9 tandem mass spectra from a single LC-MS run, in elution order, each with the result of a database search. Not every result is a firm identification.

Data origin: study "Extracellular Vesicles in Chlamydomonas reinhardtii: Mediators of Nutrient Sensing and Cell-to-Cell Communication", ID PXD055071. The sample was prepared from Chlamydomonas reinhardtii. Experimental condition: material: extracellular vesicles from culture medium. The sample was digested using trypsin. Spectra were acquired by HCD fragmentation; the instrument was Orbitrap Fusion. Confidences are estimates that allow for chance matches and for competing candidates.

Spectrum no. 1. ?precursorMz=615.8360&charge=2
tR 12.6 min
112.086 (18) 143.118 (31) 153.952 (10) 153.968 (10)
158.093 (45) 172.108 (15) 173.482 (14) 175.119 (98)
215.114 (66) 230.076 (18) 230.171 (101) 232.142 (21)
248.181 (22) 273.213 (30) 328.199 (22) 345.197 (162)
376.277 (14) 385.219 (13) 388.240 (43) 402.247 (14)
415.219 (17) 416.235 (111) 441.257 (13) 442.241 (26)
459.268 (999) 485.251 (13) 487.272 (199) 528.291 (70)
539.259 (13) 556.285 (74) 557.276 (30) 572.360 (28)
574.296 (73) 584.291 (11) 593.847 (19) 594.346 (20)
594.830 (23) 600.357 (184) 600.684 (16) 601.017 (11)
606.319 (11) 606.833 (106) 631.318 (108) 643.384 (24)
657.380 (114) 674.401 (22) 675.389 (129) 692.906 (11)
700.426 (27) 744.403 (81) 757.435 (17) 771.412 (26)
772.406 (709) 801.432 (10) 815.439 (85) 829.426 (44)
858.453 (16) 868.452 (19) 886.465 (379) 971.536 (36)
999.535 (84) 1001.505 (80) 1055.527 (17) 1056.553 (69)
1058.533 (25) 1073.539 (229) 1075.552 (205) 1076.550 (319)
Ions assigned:
175.119 y1 +R
232.142 y2 +G
402.247 y4 +GL
459.268 y5 +G
574.296 y6 +N[Deamidated]
631.318 y7 +G
744.403 y8 +L
815.439 y9 +A
345.197 b1 +[TMT6plex]-D
416.235 b2 +A
487.272 b3 +A
600.357 b4 +L
657.380 b5 +G
772.406 b6 +N[Deamidated]
829.426 b7 +G
999.535 b9 +GL
1056.553 b10 +G
158.093 y1-NH3
215.114 y2-NH3
328.199 y3-NH3
385.219 y4-NH3
442.241 y5-NH3
388.240 a2
572.360 a4
801.432 a7
971.536 a9
606.833 p-H2O^2
230.076 int(GN[Deamidated]G)
112.086 imm. R-NH3
230.171 cleaved tag
Potential peptides:
1. [TMT6plex]-DAALGN[Deamidated]GGLGR, 99%
Molecular formula: C48[13C]4H88N15[15N]O18
Theoretical neutral mass: 1229.6567 Da
Error: +0.6 ppm
Bonds covered: 9 of 10
Residues the ladder does not order: G8-L9

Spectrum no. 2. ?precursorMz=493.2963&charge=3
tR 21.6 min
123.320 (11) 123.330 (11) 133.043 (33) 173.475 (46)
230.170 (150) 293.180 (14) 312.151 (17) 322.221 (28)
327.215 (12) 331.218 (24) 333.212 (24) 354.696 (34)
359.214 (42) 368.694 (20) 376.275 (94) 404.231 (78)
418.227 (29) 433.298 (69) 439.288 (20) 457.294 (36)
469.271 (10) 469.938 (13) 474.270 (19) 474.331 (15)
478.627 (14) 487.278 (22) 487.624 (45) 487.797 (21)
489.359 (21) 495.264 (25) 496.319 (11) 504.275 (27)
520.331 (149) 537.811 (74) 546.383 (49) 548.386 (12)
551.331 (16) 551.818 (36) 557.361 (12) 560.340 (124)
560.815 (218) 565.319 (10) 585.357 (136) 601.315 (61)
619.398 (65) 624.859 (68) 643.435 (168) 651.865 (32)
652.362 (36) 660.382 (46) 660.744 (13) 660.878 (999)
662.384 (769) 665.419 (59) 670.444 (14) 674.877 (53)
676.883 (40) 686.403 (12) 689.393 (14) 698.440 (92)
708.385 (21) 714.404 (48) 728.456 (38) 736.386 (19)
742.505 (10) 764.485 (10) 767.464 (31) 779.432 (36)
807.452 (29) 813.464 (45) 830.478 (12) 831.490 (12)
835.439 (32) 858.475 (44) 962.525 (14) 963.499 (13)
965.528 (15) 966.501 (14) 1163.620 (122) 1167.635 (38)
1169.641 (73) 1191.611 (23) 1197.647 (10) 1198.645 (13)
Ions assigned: none
Potential peptides: unknown

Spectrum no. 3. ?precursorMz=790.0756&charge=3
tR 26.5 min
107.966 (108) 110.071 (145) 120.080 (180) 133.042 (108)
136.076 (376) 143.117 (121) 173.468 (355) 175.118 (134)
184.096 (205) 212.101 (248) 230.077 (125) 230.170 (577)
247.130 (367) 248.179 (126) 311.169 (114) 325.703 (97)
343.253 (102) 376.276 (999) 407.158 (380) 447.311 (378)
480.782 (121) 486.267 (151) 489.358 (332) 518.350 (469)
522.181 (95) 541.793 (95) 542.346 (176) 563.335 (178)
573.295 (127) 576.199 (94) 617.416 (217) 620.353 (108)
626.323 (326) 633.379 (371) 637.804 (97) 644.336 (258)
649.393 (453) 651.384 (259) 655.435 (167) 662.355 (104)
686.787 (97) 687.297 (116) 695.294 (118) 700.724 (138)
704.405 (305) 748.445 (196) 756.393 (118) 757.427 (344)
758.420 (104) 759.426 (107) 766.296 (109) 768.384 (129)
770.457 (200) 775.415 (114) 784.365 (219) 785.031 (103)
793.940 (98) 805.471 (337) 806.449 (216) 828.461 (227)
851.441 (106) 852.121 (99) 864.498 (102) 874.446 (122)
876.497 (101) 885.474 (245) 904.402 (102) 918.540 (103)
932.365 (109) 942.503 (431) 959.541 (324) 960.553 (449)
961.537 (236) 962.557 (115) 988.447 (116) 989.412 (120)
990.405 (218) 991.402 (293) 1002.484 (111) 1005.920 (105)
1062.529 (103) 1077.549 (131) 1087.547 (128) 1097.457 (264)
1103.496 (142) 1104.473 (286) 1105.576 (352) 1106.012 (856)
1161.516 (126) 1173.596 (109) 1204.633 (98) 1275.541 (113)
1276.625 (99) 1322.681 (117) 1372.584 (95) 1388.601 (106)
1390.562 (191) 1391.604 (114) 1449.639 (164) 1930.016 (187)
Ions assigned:
376.276 y1 +K[TMT6plex]
447.311 y2 +A
518.350 y3 +A
633.379 y4 +D
704.405 y5 +A
805.471 y6 +T
918.540 y7 +L
343.253 b1 +[TMT6plex]-L
542.346 b4 +AGA
655.435 b5 +L
770.457 b6 +D
885.474 b7 +N[Deamidated]
942.503 b8 +G
1105.576 b9 +Y
1087.547 b9-H2O
136.076 imm. Y
230.170 cleaved tag
Potential peptides:
1. [TMT6plex]-LAGALDN[Deamidated]GYNDDLTADAAK[TMT6plex] selected as M+1, 90%
Molecular formula: C96[13C]8H165N23[15N]2O37
Theoretical neutral mass: 2366.2007 Da
Bonds covered: 14 of 18
Residues the ladder does not order: A2-A4, N10-D12

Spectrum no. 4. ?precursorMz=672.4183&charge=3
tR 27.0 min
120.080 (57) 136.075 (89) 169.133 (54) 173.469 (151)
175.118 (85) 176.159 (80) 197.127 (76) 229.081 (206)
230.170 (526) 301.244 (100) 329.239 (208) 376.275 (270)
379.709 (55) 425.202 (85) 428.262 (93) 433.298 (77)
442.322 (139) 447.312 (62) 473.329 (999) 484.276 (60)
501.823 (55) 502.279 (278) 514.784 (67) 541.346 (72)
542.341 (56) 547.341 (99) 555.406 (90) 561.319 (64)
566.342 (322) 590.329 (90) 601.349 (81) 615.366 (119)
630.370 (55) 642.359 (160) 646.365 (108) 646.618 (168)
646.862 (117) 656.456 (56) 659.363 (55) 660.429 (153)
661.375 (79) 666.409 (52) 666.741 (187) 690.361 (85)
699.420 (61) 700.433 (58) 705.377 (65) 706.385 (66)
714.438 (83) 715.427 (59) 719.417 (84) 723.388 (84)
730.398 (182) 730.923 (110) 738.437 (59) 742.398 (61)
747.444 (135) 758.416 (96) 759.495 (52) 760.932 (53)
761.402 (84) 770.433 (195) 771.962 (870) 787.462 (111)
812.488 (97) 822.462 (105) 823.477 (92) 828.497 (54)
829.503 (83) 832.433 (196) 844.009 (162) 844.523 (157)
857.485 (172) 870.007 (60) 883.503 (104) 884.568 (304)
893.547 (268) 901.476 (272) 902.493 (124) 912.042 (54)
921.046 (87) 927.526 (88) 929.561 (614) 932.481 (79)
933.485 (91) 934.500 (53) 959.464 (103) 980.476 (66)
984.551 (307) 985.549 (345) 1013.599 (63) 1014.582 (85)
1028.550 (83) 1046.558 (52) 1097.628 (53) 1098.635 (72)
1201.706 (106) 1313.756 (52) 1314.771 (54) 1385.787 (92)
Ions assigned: none
Potential peptides: not identified

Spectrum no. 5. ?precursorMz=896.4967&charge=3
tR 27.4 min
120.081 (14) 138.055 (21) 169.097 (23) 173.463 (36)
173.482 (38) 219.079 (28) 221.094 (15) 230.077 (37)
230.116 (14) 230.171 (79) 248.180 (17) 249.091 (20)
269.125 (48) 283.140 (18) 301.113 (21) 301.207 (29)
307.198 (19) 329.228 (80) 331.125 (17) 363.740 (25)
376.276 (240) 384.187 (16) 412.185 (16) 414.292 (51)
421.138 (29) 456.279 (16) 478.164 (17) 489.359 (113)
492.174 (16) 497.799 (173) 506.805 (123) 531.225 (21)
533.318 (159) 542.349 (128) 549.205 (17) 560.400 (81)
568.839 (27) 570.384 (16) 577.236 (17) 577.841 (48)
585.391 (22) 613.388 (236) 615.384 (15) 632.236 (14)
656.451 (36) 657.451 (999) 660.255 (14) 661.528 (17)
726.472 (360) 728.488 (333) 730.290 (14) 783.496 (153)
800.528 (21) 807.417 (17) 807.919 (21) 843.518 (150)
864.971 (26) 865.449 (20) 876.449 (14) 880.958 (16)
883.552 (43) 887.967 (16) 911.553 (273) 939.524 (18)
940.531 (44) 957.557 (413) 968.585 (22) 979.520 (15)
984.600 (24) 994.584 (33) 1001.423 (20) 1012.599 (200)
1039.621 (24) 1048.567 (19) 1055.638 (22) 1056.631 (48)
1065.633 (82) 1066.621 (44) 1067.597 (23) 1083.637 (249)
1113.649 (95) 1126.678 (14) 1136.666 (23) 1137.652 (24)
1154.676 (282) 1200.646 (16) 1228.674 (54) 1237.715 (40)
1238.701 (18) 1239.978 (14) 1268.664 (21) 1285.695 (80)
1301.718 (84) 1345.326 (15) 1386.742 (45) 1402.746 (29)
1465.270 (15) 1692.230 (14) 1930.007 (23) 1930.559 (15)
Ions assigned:
376.276 y1 +K[TMT6plex]
489.359 y2 +L
560.400 y3 +A
657.451 y4 +P
329.228 y4^2
728.488 y5 +A
843.518 y6 +D
957.557 y7 +N
1056.631 y8 +V
1113.649 y9 +G
1228.674 y10 +D
1285.695 y11 +G
1386.742 y12 +T
301.207 b1 +[TMT6plex]-A
414.292 b2 +L
542.349 b3 +Q
613.388 b4 +A
726.472 b5 +L
783.496 b6 +G
911.553 b7 +Q
1012.599 b8 +T
1083.637 b9 +A
1154.676 b10 +A
1301.718 b11 +M[Oxidation]
1402.746 b12 +T
940.531 y7-NH3
1268.664 y11-NH3
994.584 b8-H2O
1065.633 b9-H2O
1136.666 b10-H2O
1137.652 b10-NH3
1237.715 b11-CH4SO
585.391 a4
883.552 a7
984.600 a8
1055.638 a9
1126.678 a10
169.097 int(AP)
219.079 int(AM[Oxidation])
221.094 int(M[Oxidation]T-CO)
230.077 int(ND)
249.091 int(M[Oxidation]T)
301.113 int(NDA)
331.125 int(TGDG)
421.138 int(M[Oxidation]TGD)
230.171 cleaved tag
Potential peptides:
1. [TMT6plex]-ALQALGQTAAM[Oxidation]TGDGVNDAPALK[TMT6plex], 90%
Molecular formula: C109[13C]8H197N29[15N]2O38S
Theoretical neutral mass: 2686.4366 Da
Error: +11.8 ppm
Bonds covered: 22 of 22
Residues the ladder does not order: none

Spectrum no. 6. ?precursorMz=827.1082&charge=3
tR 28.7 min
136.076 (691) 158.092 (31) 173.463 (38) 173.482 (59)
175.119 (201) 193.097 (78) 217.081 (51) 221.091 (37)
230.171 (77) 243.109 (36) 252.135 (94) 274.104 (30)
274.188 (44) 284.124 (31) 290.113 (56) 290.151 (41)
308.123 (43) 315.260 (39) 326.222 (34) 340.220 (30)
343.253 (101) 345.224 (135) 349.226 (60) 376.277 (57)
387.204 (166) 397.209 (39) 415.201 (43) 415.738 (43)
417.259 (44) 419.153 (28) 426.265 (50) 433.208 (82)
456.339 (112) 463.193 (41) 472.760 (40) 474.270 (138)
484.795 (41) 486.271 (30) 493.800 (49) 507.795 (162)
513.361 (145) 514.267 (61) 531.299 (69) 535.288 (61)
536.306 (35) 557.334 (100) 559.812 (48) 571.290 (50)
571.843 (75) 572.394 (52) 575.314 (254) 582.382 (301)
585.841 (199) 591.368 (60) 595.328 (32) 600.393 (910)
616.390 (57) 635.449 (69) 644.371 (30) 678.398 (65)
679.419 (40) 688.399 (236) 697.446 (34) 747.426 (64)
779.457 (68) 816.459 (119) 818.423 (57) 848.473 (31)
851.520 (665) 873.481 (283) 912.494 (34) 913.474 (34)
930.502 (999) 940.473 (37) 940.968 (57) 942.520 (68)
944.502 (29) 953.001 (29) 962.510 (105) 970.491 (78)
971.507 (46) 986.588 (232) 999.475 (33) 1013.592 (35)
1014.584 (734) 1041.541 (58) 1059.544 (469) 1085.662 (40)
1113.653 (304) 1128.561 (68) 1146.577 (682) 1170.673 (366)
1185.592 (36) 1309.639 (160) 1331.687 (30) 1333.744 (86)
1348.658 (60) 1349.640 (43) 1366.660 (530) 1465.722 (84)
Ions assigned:
175.119 y1 +R
274.188 y2 +V
345.224 y3 +A
474.270 y4 +E
575.314 y5 +T
688.399 y6 +L
816.459 y7 +Q
873.481 y8 +G
930.502 y9 +G
1059.544 y10 +Q[Deamidated]
343.253 b1 +[TMT6plex]-L
456.339 b2 +I
513.361 b3 +G
953.001 b17^2
158.092 y1-NH3
912.494 y9-H2O
913.474 y9-NH3
1041.541 y10-H2O
944.502 b17-NH3^2
315.260 a1
243.109 int(GGQ)
252.135 int(PPG)
415.201 int(PPGY)
514.267 int(PPGYV)
571.290 int(PPGYVG)
136.076 imm. Y
230.171 cleaved tag
Potential peptides:
1. [TMT6plex]-LIGAPPGYVGHEQ[Deamidated]GGQLTEAVR, 90%
Molecular formula: C107[13C]4H176N29[15N]O34
Theoretical neutral mass: 2478.3070 Da
Error: -1.7 ppm
Bonds covered: 13 of 21
Residues the ladder does not order: A4-E12

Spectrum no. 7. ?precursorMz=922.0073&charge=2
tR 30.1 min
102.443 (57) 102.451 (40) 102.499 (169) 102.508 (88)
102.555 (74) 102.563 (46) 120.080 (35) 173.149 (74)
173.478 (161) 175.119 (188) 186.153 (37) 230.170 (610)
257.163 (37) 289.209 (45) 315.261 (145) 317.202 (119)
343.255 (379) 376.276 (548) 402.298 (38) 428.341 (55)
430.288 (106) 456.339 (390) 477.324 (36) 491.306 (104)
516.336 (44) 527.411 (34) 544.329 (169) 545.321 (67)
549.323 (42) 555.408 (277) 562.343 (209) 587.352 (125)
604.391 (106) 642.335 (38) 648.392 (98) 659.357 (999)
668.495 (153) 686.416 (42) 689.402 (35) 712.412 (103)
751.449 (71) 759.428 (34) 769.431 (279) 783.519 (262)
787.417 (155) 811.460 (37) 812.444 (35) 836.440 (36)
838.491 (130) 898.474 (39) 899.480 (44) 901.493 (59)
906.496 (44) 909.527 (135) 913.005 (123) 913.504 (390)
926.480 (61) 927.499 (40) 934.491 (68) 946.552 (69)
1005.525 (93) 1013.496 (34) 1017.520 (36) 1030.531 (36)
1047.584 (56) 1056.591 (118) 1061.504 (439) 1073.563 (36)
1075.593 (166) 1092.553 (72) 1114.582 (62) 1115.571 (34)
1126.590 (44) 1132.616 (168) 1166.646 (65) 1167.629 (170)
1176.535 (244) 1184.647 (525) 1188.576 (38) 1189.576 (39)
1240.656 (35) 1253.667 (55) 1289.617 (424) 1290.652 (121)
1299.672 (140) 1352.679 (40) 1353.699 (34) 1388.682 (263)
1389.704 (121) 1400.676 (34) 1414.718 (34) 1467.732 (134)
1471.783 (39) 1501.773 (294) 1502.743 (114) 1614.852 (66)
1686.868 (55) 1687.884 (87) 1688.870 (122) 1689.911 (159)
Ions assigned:
376.276 y1 +K[TMT6plex]
491.306 y2 +D
604.391 y3 +I
751.449 y4 +F
838.491 y5 +S
909.527 y6 +A
1056.591 y7 +F
1184.647 y8 +Q
1299.672 y9 +N[Deamidated]
317.202 b1 +[TMT6plex]-S
430.288 b2 +L
544.329 b3 +N
659.357 b4 +N[Deamidated]
787.417 b5 +Q
934.491 b6 +F
1005.525 b7 +A
1092.553 b8 +S
1467.732 b11 +FID
587.352 y3-NH3
1166.646 y8-H2O
1167.629 y8-NH3
642.335 b4-NH3
289.209 a1
402.298 a2
516.336 a3
913.005 p-H2O^2
913.504 p-NH3^2
120.080 imm. F
230.170 cleaved tag
Potential peptides:
1. [TMT6plex]-SLNN[Deamidated]QFASFIDK[TMT6plex], 99%
Molecular formula: C78[13C]8H133N17[15N]2O25
Theoretical neutral mass: 1841.9929 Da
Error: +3.9 ppm
Bonds covered: 11 of 11
Residues the ladder does not order: none

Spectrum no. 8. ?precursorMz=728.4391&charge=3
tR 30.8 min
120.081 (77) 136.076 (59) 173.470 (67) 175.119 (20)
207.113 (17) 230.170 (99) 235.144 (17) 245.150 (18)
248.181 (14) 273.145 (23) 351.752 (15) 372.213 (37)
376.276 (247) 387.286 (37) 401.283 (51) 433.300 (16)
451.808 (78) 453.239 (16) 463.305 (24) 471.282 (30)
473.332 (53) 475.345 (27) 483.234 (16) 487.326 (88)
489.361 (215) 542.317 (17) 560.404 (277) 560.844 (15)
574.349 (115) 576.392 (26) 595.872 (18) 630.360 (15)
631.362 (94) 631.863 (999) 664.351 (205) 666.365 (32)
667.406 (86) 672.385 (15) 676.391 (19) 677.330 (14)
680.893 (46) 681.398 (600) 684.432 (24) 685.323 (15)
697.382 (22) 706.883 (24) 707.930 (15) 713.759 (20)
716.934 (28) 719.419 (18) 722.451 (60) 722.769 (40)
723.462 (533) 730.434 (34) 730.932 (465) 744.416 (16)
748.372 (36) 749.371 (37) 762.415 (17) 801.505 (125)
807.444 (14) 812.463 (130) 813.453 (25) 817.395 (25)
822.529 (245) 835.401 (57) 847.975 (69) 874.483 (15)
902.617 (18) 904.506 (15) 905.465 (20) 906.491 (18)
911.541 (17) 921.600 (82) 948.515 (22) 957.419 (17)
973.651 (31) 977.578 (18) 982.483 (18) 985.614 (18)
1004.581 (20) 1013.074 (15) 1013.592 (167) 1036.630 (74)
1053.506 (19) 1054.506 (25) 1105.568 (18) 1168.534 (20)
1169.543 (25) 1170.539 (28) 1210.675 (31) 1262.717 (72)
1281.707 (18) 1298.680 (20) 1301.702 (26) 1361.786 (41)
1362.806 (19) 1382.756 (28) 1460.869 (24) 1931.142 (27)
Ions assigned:
376.276 y1 +K[TMT6plex]
489.361 y2 +L
723.462 y4 +YA
822.529 y5 +V
921.600 y6 +V
1036.630 y7 +D
574.349 b6^2
1262.717 b7 +D
631.863 b7^2
1361.786 b8 +V
681.398 b8^2
1460.869 b9 +V
730.932 b9^2
812.463 b10^2 +Y
847.975 b11^2 +A
722.769 p-NH3^3
136.076 imm. Y
230.170 cleaved tag
Potential peptides:
1. [TMT6plex]-K[TMT6plex]TVTAM[Carbamidomethyl]DVVYALK[TMT6plex], 70%

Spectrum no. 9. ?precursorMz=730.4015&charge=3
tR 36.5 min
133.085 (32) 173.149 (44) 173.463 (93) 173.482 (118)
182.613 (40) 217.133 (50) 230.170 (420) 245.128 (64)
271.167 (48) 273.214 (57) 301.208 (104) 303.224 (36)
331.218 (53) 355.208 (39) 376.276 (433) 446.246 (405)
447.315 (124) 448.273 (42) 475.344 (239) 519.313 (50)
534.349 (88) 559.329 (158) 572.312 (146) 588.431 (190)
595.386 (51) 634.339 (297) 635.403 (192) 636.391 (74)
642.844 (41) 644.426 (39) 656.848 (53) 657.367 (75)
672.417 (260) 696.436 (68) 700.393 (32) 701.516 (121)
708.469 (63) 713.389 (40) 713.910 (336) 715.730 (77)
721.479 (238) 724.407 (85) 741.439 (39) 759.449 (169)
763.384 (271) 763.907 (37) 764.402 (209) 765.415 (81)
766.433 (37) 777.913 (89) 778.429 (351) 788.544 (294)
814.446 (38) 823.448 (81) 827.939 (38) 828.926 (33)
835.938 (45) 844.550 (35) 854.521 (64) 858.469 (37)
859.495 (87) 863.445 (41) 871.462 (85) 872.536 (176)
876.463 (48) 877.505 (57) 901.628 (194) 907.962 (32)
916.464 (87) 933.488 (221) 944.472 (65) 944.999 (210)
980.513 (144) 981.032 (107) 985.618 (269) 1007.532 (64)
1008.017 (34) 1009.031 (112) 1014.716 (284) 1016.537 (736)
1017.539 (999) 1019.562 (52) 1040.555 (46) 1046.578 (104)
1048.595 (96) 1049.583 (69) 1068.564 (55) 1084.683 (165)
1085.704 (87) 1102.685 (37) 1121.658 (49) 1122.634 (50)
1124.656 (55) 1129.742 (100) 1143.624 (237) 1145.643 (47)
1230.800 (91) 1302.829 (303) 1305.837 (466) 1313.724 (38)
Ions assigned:
376.276 y1 +K[TMT6plex]
447.315 y2 +A
534.349 y3 +S
635.403 y4 +T
572.312 y8^2
1313.724 y10 +GI
657.367 y10^2
713.910 y11^2 +I
778.429 y12^2 +E
835.938 y13^2 +D
871.462 y14^2 +A
944.999 y15^2 +F
301.208 b1 +[TMT6plex]-A
448.273 b2 +F
519.313 b3 +A
634.339 b4 +D
763.384 b5 +E
876.463 b6 +I
933.488 b7 +G
1046.578 b8 +I
1143.624 b9 +P
858.469 b6-H2O
273.214 a1
724.407 p-H2O^3
230.170 cleaved tag
Potential peptides:
1. [TMT6plex]-AFADEIGIPFLETSAK[TMT6plex] and a sodium ion in place of a proton (+21.982 Da), position not fixed by the fragments, 90%